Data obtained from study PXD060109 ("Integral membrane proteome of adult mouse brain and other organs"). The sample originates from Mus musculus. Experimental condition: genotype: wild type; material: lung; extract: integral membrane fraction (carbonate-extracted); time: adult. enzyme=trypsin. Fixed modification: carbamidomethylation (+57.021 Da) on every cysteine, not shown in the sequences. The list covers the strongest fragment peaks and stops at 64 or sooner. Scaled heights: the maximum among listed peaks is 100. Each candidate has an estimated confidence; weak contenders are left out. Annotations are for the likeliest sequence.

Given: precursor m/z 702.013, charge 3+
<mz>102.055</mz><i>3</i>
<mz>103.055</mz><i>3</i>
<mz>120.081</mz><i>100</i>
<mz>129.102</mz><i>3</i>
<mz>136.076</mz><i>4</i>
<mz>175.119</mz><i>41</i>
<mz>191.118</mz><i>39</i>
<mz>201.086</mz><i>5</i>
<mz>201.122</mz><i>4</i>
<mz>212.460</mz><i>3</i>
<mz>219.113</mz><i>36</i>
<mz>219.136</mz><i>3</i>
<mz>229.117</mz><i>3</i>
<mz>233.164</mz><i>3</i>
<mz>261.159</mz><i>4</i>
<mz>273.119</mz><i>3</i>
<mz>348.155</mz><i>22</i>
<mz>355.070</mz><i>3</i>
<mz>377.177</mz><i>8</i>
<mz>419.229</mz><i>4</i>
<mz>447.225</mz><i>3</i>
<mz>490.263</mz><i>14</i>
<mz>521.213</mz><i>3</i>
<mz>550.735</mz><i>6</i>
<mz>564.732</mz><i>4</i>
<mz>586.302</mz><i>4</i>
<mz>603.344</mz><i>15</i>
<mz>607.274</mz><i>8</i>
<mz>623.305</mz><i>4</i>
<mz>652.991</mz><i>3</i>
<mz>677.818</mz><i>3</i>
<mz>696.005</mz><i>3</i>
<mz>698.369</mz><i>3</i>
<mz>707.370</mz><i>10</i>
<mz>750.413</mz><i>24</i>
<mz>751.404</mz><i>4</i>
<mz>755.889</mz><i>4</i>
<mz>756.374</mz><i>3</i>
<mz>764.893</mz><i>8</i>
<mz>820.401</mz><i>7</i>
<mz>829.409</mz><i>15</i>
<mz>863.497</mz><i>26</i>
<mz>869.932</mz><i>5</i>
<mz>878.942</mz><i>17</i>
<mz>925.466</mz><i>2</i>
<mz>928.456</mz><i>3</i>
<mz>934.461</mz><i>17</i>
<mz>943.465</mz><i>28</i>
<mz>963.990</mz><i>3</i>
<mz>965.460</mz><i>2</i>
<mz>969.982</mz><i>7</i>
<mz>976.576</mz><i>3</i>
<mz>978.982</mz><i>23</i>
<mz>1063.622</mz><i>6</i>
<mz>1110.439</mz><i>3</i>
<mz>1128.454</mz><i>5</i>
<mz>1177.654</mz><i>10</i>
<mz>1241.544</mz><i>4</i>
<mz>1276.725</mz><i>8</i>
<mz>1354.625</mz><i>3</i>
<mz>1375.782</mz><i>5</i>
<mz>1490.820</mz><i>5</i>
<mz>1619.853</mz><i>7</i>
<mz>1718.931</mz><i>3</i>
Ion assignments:
102.055	imm(E)
120.081	imm(F)
175.119	y1
191.118	a2
201.086	int(AE)
201.122	int(SI)
219.113	b2
229.117	int(EV)
233.164	int(LF-28)
261.159	int(LF)
273.119	y2-17
348.155	b3
377.177	y3
419.229	a4
447.225	b4
490.263	y4
586.302	y15^3+
603.344	y5
652.991	y17^3+
696.005	precursor-18^3+
750.413	y6
755.889	y13-18^2+
756.374	y13-17^2+
764.893	y13^2+
820.401	y14-18^2+
829.409	y14^2+
863.497	y7
869.932	y15-18^2+
878.942	y15^2+
934.461	y16-18^2+
943.465	y16^2+
969.982	y17-18^2+
976.576	y8
978.982	y17^2+
1063.622	y9
1110.439	b10-18
1128.454	b10
1177.654	y10
1241.544	b11
1276.725	y11
1354.625	b12
1375.782	y12
Top candidate: FAEVEDVVNSILFLLSDR with a calcium ion in place of two protons (+37.947 Da) (unlocalised)
Assignment confidence: 90%
From protein: Carbonyl reductase [NADPH] 2 (Cbr2, P08074) | Organism: Mus musculus | Observed mass: 2103.017 Da